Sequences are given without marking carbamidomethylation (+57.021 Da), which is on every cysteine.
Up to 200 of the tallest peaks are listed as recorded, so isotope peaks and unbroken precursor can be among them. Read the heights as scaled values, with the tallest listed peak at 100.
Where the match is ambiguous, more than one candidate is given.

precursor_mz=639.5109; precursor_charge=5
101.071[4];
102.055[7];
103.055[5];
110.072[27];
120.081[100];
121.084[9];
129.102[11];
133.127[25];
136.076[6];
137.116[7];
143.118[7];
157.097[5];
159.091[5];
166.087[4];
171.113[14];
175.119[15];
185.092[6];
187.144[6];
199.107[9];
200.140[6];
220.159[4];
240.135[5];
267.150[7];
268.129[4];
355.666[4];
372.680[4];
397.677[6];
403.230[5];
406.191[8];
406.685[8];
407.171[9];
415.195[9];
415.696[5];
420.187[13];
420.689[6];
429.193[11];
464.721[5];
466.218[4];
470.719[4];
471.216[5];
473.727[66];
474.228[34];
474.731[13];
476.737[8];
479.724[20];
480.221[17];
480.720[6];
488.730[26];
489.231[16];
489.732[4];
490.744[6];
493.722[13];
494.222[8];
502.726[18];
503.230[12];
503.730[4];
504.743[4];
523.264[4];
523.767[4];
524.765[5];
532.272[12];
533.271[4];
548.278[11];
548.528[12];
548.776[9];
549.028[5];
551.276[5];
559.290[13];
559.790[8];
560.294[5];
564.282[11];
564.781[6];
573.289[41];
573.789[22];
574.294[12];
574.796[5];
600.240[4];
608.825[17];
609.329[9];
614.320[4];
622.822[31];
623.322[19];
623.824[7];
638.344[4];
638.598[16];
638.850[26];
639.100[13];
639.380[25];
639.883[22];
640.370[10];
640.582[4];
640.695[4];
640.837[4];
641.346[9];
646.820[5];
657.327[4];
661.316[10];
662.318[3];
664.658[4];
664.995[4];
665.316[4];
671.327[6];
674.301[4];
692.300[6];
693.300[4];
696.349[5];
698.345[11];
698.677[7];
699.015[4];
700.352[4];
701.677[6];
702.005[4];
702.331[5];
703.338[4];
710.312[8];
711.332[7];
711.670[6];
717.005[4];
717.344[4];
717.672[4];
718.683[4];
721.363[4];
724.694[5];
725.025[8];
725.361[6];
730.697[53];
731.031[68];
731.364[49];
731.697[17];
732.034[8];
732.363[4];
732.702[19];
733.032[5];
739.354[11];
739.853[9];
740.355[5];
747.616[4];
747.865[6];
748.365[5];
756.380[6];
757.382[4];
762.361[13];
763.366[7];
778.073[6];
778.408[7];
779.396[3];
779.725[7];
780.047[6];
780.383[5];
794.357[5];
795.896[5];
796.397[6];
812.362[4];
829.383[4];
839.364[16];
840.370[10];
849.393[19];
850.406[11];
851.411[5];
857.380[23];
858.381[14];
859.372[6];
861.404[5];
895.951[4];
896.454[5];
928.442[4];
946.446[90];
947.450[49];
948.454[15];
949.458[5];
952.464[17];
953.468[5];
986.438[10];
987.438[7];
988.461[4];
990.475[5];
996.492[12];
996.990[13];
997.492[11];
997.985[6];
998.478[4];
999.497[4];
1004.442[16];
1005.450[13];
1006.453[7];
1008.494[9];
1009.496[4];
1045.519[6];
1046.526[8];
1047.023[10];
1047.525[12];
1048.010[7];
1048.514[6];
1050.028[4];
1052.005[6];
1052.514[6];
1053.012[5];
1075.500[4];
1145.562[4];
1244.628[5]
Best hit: EKHGEEFFPTSNSLLHGTHVPSTEEIDR - 99%
PTMs: none
Chemical formula: C139H209N39O48
Calculated monoisotopic mass: 3192.5112 Da
Precursor mass error: +2.2 ppm
Intensity explained: 53%
Cleavages seen: 17 of 27
Source protein: Pre-mRNA-splicing factor SYF2 (SYF2, O95926)
Taxon: Homo sapiens
Precursor neutral mass: 3192.518 Da
Order not shown by the fragments: E1-E6, S11-N12, S13-L14, H16-T18, I26-D27
Peaks accounted for:
a1: 102.06
imm H: 110.07
imm F: 120.08
imm F M+1: 121.08
PS-28 internal: 157.10
PT-28 internal: 171.11
y1: 175.12
PS internal: 185.09
PT internal: 199.11
b2-18: 240.14
y6-18^2: 372.68
y3: 403.23
b7-18^2: 420.19
b7-18^2 M+1: 420.69
b7^2: 429.19
y8-18^2: 464.72
y8^2: 473.73
y8^2 M+1: 474.23
y8^2 M+2: 474.73
b8-18^2: 493.72
b8-18^2 M+1: 494.22
b8^2: 502.73
b8^2 M+1: 503.23
b8^2 M+2: 503.73
y9^2: 523.26
y9^2 M+1: 523.77
y4: 532.27
y4 M+1: 533.27
y5: 661.32
y5 M+1: 662.32
y18^3: 664.66
y18^3 M+1: 665.00
b18^3: 671.33
b6-18: 692.30
b6-18 M+1: 693.30
y19^3: 698.35
y19^3 M+1: 698.68
y19^3 M+2: 699.02
b6: 710.31
b19^3: 717.01
b19^3 M+1: 717.34
b19^3 M+2: 717.67
y20^3: 730.70
y20^3 M+1: 731.03
y20^3 M+2: 731.36
y20^3 M+3: 731.70
y13^2: 739.35
y13^2 M+1: 739.85
y13^2 M+2: 740.36
y6: 762.36
y6 M+1: 763.37
y21^3: 779.73
y14^2: 795.90
y14^2 M+1: 796.40
a7: 829.38
b7-18: 839.36
b7-18 M+1: 840.37
y7: 849.39
b7: 857.38
b7 M+1: 858.38
y16^2: 895.95
y16^2 M+1: 896.45
y8-18: 928.44
y8: 946.45
y8 M+1: 947.45
y8 M+2: 948.45
y8 M+3: 949.46
b8-18: 986.44
b8-18 M+1: 987.44
y18^2: 996.49
y18^2 M+1: 996.99
y18^2 M+2: 997.49
y18^2 M+3: 997.99
b8: 1004.44
b8 M+1: 1005.45
b8 M+2: 1006.45
y9: 1045.52
y9 M+1: 1046.53

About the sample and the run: Sampled organism(s): Homo sapiens. Recorded for this sample: extract: whole proteome; method: triplex SILAC (light/medium/heavy), basic reversed-phase fractionation, Q Exactive; silac mix: light lenalidomide 1 uM, medium lenalidomide 10 uM, heavy DMSO; fraction: 04. Digestion enzyme: trypsin. Fragmentation: HCD.